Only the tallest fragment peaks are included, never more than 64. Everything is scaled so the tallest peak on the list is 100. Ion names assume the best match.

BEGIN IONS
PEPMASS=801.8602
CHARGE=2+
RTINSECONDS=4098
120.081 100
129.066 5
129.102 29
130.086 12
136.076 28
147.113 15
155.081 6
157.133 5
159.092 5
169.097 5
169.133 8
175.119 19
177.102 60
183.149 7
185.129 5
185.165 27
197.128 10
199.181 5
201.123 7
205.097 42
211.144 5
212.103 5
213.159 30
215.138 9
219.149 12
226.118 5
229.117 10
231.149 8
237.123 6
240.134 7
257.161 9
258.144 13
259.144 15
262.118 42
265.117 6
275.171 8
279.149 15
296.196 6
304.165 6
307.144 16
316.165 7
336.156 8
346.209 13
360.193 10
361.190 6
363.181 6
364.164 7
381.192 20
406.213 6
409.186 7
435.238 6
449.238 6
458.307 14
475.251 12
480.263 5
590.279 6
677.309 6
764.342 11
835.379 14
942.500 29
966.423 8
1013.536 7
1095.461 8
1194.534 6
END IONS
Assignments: 120.081 [immonium F], 129.102 [y1-H2O], 130.086 [y1-NH3], 147.113 [y1], 177.102 [a2], 201.123 [internal VE-CO], 205.097 [b2], 229.117 [internal VE], 257.161 [y2-H2O], 258.144 [y2-NH3], 262.118 [b3], 275.171 [y2], 304.165 [internal GFV], 346.209 [y3], 381.192 [a4], 409.186 [b4], 475.251 [y4], 590.279 [y5], 677.309 [y6], 764.342 [y7], 835.379 [y8], 966.423 [y9], 1095.461 [y10], 1194.534 [y11]
Putative peptide: GFGFVEMASSDEAQK
Certainty: 0.99
Formula: C69H103N17O25S | Share of listed intensity explained: 54% | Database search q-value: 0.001 | Measured neutral mass: 1601.706 Da

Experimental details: Long-term metaproteomics, resolved with metagenomes, was combined with ex situ kinetic tests to study the ecophysiology of a nitrous oxide (N2O)-emitting wastewater treatment plant community across seasons. The aim was to find the environmental and operational triggers of nitrification imbalance that lead to N2O emissions. Runs are activated sludge biomass samples collected over time. Sample details: organism: wastewater treatment plant microbial community; extract: total protein, tryptic peptides. The digesting enzyme was trypsin. Fragmentation: HCD; instrument: Q Exactive Plus.